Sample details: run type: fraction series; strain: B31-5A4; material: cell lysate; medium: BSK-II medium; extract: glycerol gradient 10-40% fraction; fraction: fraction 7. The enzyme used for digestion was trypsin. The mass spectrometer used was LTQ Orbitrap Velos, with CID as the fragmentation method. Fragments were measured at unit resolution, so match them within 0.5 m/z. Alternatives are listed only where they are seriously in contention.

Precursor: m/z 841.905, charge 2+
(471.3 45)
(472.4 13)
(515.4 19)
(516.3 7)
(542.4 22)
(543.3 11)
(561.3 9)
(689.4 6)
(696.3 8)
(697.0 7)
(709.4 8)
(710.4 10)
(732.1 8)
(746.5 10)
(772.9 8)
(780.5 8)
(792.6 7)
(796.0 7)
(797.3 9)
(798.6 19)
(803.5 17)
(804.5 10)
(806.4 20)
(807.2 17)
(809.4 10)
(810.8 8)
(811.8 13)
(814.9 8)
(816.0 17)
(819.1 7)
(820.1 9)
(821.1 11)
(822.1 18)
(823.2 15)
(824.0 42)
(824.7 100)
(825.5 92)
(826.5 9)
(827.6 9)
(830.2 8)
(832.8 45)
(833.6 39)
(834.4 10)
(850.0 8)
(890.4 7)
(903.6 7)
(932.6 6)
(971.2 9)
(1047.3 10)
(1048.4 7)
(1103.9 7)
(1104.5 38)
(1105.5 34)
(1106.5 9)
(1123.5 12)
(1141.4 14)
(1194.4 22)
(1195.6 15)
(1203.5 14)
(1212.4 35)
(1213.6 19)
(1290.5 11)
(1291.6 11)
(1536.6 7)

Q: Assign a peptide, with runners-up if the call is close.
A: GYATSVGDEGGFAPNLK (99%)

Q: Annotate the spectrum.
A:
| m/z | ion |
|---|---|
| 471.3 | y4 |
| 542.4 | y5 |
| 689.4 | y6 |
| 746.5 | y7 |
| 803.5 | y8 |
| 932.6 | y9 |
| 1104.5 | y11 |
| 1203.5 | y12 |
| 1290.5 | y13 |
| 696.3 | y14²⁺ |
| 732.1 | y15²⁺ |
| 1141.4 | b12 |
| 1212.4 | b13 |
| 1536.6 | b16 |
| 515.4 | y10-H2O²⁺ |
| 561.3 | b6-H2O |
| 1123.5 | b12-H2O |
| 1194.4 | b13-H2O |
| 832.8 | precursor-H2O²⁺ |
| 472.4 | y4 M+1 |
| 804.5 | y8 M+1 |
| 1195.6 | b13-H2O M+1 |
| 1213.6 | b13 M+1 |
| 1291.6 | y13 M+1 |

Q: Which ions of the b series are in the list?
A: b12, b13 and b16.

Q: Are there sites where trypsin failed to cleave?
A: None were missed.

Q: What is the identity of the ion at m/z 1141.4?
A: m/z 1141.4 corresponds to b12, i.e. the first 12 residues (GYATSVGDEGGF), charge 1+.